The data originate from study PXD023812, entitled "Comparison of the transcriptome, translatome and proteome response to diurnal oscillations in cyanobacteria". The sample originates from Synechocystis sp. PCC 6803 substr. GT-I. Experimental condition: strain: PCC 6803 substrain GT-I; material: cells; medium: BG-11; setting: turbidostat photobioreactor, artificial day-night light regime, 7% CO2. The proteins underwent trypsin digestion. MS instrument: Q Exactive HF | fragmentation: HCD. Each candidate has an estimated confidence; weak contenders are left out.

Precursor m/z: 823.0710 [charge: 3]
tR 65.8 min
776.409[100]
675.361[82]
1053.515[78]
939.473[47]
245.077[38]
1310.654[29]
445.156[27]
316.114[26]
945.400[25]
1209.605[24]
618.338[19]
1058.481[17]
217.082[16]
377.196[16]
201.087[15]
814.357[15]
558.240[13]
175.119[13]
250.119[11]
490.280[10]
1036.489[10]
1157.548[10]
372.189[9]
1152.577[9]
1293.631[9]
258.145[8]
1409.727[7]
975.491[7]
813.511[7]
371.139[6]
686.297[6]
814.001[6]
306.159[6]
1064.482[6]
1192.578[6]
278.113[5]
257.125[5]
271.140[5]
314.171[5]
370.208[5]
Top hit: DEAELQQMLVTGVNYTGGAIAMR - 99%
PTMs: none
Molecular formula: C104H171N29O36S2
Calculated mass: 2466.1883 Da
Bond coverage: 20 of 22
Protein's organism: Synechocystis sp.
Ions assigned: 776.409 (y8) | 675.361 (y7) | 1053.515 (y10) | 939.473 (y9) | 245.077 (b2) | 1310.654 (y13) | 445.156 (b4) | 316.114 (b3) | 945.400 (b8) | 1209.605 (y12) | 618.338 (y6) | 1058.481 (b9) | 217.082 (a2) | 377.196 (y3) | 201.087 (EA internal) | 814.357 (b7) | 558.240 (b5) | 175.119 (y1) | 250.119 (NY-CO internal) | 490.280 (y4) | 1036.489 (y10-NH3) | 1157.548 (b10) | 372.189 (TGVN internal) | 1152.577 (y11) | 1293.631 (y13-NH3) | 258.145 (VTG internal) | 1409.727 (y14) | 686.297 (b6) | 306.159 (y2) | 1192.578 (y12-NH3) | 278.113 (NY internal) | 257.125 (QQ internal) | 271.140 (GVN internal) | 314.171 (AEL internal) | 370.208 (LQQ internal)